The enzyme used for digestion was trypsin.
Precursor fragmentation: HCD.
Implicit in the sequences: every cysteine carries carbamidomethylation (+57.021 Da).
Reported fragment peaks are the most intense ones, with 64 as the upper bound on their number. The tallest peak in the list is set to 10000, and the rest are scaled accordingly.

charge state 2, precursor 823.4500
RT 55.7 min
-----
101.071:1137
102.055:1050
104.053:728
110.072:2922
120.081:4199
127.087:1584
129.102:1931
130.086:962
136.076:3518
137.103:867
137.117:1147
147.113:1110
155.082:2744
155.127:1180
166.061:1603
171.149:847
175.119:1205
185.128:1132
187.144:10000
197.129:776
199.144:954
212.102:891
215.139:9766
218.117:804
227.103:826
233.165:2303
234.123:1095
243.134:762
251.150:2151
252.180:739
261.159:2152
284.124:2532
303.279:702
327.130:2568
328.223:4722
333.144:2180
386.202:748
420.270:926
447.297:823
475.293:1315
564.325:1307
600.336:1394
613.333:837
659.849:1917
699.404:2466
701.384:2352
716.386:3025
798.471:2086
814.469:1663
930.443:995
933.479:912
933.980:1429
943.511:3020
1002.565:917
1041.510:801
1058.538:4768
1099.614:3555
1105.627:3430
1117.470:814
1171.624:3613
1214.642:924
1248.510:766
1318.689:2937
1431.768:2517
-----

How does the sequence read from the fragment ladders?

The precursor sits at m/z 823.4500 with charge 2+, so the neutral mass is 1644.885 Da.

Take water plus a proton (19.018) as the start and read the y series from the C-terminus:
y1 147.113: +128.095 = K
y2 261.159: +114.046 = N
y4 564.325: +303.166 = possibly F + R
y5 701.384: +137.059 = H
y6 814.469: +113.085 = L/I
y7 943.511: +129.042 = E
y8 1058.538: +115.027 = D
y9 1171.624: +113.086 = L/I
y10 1318.689: +147.065 = F
y11 1431.768: +113.079 = L/I
From the last y ion to the intact peptide (MH+): 214.12 = possibly L/I + T

b-ion series, N-terminus onward, starting at 1.007 (a proton):
b2 215.139: +214.132 = possibly L/I + T
b3 328.223: +113.084 = L/I
b4 475.293: +147.070 = F

That gives <gap 214.132>LFLDELH<gap 303.166>NK; these steps do not settle the rest. L is written for L/I.

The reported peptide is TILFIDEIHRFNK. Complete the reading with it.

214.132 Da is TI, whose residues add up to 214.132.
303.166 Da is RF, whose residues add up to 303.170.
Peptide mass: 1644.899 Da (calculated).

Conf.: 90%
What each peak is: 147.113 [y1+] | 261.159 [y2+] | 564.325 [y4+] | 701.384 [y5+] | 814.469 [y6+] | 943.511 [y7+] | 1058.538 [y8+] | 1171.624 [y9+] | 1318.689 [y10+] | 659.849 [y10++] | 1431.768 [y11+] | 716.386 [y11++] | 215.139 [b2+] | 328.223 [b3+] | 475.293 [b4+] | 129.102 [y1-H2O+] | 130.086 [y1-NH3+] | 1041.510 [y8-NH3+] | 197.129 [b2-H2O+] | 187.144 [a2+] | 447.297 [a4+] | 243.134 [internal-EI] | 251.150 [internal-IH] | 102.055 [immonium E] | 110.072 [immonium H] | 120.081 [immonium F]